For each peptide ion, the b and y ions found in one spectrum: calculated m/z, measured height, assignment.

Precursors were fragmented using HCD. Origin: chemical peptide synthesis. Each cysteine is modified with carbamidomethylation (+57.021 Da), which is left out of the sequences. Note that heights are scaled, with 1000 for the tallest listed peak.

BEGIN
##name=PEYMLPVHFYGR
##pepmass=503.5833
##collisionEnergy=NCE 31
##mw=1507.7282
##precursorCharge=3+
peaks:
175.1190,120 (y1);227.1026,616 (b2);232.1404,53 (y2);271.6397,7 (y4++);340.1692,562 (y5++);389.7034,52 (y6++);390.1660,220 (b3);395.2037,284 (y3)
438.2298,631 (y7++);484.2390,23 (b8++);494.7718,227 (y8++);521.2064,132 (b4);542.2722,544 (y4);560.2921,65 (y9++);634.2905,195 (b5);641.8237,123 (y10++)
679.3311,462 (y5);706.3450,36 (y11++);731.3433,35 (b6);778.3995,129 (y6);830.4117,35 (b7);875.4523,1000 (y7);967.4706,5 (b8);988.5363,160 (y8)
1119.5768,53 (y9)
END

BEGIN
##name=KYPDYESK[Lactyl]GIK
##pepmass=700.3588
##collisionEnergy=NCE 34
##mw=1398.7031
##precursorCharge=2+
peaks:
147.1128,160 (y1);260.1969,62 (y2);292.1656,171 (b2);317.2183,51 (y3);504.2453,28 (b4);506.2533,19 (y8++);517.3344,55 (y4);554.7797,244 (y9++)
604.3665,121 (y5);636.3113,51 (y10++);733.4091,73 (y6);896.4724,212 (y7);1011.4993,177 (y8);1108.5521,1000 (y9);1140.5208,21 (b9);1253.6049,15 (b10)
1271.6154,109 (y10)
END

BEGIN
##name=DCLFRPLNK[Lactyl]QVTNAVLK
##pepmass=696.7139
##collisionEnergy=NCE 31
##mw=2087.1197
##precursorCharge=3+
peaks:
147.1128,1000 (y1);260.1969,334 (y2);359.2653,39 (y3);430.3024,130 (y4);544.3453,102 (y5);608.8108,66 (b9++);645.3930,427 (y6);692.3185,36 (b5)
698.9116,75 (y12++);744.4614,447 (y7);776.9621,294 (y13++);850.4963,524 (y14++);872.5200,134 (y8);907.0383,838 (y15++);987.0536,22 (y16++);1072.6361,41 (y9)
1344.6729,9 (b10)
END

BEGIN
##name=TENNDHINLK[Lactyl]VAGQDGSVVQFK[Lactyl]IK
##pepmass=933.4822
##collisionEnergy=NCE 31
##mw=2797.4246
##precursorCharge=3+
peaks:
147.1128,44 (y1);231.0975,16 (b2);260.1969,33 (y2);345.1405,6 (b3);356.1383,3 (b6++);459.1834,3 (b4);460.3130,46 (y3);469.7018,4 (b8++)
526.2438,7 (b9++);539.3188,2 (y9++);607.3813,70 (y4);626.3018,59 (b10++);675.8361,35 (b11++);689.3723,1 (y12++);711.2693,21 (b6);711.3546,7 (b12++)
724.8908,3 (y13++);735.4399,68 (y5);739.8654,2 (b13++);774.4250,1 (y14++);803.8947,2 (b14++);824.3533,38 (b7);834.5084,100 (y6);861.4081,2 (b15++)
874.4831,4 (y15++);933.5768,1000 (y7);938.3962,25 (b8);982.9691,1 (b18++);988.0466,2 (y17++);1020.6088,21 (y8);1032.5033,5 (b19++);1051.4803,82 (b9)
1077.6302,79 (y9);1192.6572,63 (y10);1251.5964,76 (b10);1284.6744,1 (y22++);1320.7158,9 (y11);1350.6648,60 (b11);1377.7373,49 (y12);1421.7019,29 (b12)
1448.7744,35 (y13);1478.7234,5 (b13);1547.8428,11 (y14);1606.7820,3 (b14);1721.8090,1 (b15)
END

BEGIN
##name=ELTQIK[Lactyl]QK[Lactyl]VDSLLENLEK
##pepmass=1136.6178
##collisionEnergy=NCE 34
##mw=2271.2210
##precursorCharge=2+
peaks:
147.1128,214 (y1);243.1339,1000 (b2);276.1554,386 (y2);344.1816,239 (b3);389.2395,374 (y3);472.2402,575 (b4);503.2824,932 (y4);585.3243,265 (b5)
632.3250,773 (y5);680.3719,48 (y11++);744.4012,77 (y12++);745.4091,724 (y6);844.4593,33 (y13++);858.4931,244 (y7);885.4802,41 (b14++);913.4989,50 (b7)
945.5251,686 (y8);1060.5521,823 (y9);1063.5649,16 (b17++);1113.6150,59 (b8);1159.6205,698 (y10);1212.6835,40 (b9);1359.7366,546 (y11);1487.7952,259 (y12)
1687.9113,407 (y13);1800.9954,90 (y14)
END